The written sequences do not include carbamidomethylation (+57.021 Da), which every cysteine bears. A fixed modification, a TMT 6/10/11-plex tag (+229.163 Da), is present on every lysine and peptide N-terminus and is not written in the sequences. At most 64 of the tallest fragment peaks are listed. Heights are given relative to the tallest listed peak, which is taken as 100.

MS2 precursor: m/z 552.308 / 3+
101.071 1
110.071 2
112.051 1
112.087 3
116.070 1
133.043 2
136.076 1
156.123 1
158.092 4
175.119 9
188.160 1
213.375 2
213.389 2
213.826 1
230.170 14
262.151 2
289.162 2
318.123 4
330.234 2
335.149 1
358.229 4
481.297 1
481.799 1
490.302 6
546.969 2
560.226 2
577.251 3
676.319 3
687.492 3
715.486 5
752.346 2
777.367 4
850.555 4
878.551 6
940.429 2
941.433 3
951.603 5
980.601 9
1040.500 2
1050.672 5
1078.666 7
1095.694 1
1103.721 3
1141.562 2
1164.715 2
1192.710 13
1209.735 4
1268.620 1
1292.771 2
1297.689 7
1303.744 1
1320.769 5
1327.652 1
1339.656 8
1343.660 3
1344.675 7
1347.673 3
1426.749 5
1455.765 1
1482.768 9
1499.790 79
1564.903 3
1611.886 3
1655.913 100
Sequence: QKYTVNQCR (confident, 99%)
Chemical formula: C65[13C]8H121N19[15N]2O20S; Calculated monoisotopic mass: 1653.9027 Da; Matched intensity: 32%; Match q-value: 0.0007; Protein: Ceruloplasmin (CP, P00450); Residues: 711-719; Taxon: Homo sapiens; Neutral mass: 1653.902 Da; Residues the ladder does not order: none
Annotated peaks: Q immonium = 101.071 | R-17 immonium = 112.087 | C(cam) immonium = 133.043 | Y immonium = 136.076 | y1-17 = 158.092 | y1 = 175.119 | intact tag = 230.170 | y2-17 = 318.123 | a1 = 330.234 | y2 = 335.149 | b1 = 358.229 | b4-18(2+) = 481.297 | b4-18(2+)+i = 481.799 | b4(2+) = 490.302 | y4-17 = 560.226 | y4 = 577.251 | y5 = 676.319 | a2 = 687.492 | b2 = 715.486 | y6 = 777.367 | a3 = 850.555 | b3 = 878.551 | y7 = 940.429 | a5 = 1050.672 | b5 = 1078.666 | a6 = 1164.715 | b6 = 1192.710 | a7 = 1292.771 | y8 = 1297.689 | b7-17 = 1303.744 | b7 = 1320.769

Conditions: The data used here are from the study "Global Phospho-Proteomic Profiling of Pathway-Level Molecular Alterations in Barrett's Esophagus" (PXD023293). Organism: Homo sapiens. Recorded for this sample: material: esophageal biopsy; multiplexed: Barrett's esophagus, paired adjacent normal and non-Barrett's control biopsies. Protease used: trypsin. Acquisition was done on Q Exactive HF-X. Note that fragments of known charge are reported as if singly charged.